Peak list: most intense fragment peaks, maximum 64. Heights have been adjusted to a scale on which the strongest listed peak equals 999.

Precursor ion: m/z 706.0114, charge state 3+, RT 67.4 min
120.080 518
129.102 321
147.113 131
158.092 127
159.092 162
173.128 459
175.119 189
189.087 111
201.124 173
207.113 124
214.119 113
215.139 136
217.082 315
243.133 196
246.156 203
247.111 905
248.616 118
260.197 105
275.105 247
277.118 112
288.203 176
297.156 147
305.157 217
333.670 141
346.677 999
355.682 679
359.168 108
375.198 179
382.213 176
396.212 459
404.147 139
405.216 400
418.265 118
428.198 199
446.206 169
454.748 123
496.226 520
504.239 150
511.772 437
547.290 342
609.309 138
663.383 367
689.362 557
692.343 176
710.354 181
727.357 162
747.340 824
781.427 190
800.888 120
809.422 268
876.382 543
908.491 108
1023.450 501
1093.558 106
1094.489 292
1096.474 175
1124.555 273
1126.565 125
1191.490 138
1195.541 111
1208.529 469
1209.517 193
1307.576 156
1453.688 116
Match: RSDHLTVVNAFEGWEEAR (99%)
Chemical formula: C92H138N28O30
Monoisotopic mass: 2115.0134 Da
Error: -0.5 ppm
Explained intensity: 63%
Protein match: ATP-dependent DNA/RNA helicase DHX36 (DHX36, Q9H2U1)
Position in protein: 753-770
Observed mass: 2115.012 Da
Identified fragments: 120.080 -> imm. F, 158.092 -> y1-NH3, 159.092 -> imm. W, 173.128 -> internal TV-CO, 175.119 -> y1, 201.124 -> internal TV, 214.119 -> internal VN, 215.139 -> internal LT, 246.156 -> y2, 248.616 -> b4++, 277.118 -> internal FE, 305.157 -> b5++, 346.677 -> b6-H2O++, 355.682 -> b6++, 359.168 -> b3, 375.198 -> y3, 396.212 -> b7-H2O++, 405.216 -> b7++, 454.748 -> b8++, 496.226 -> b4, 504.239 -> y4, 511.772 -> b9++, 547.290 -> b10++, 609.309 -> b5, 692.343 -> b6-H2O, 710.354 -> b6, 747.340 -> y6, 781.427 -> a7, 809.422 -> b7, 876.382 -> y7, 908.491 -> b8, 1023.450 -> y8, 1094.489 -> y9, 1208.529 -> y10

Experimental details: Sample origin: Homo sapiens. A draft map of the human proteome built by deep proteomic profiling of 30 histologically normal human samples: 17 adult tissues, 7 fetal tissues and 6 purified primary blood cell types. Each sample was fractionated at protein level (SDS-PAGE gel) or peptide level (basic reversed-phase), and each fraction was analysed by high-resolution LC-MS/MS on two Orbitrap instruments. The sample: clinical group: histologically normal; time: adult; material: B cells; extract: basic reversed-phase peptide fractionation; method: basic reversed-phase fractionation, LTQ Orbitrap Elite; fraction: 13. Ion dissociation was performed by HCD.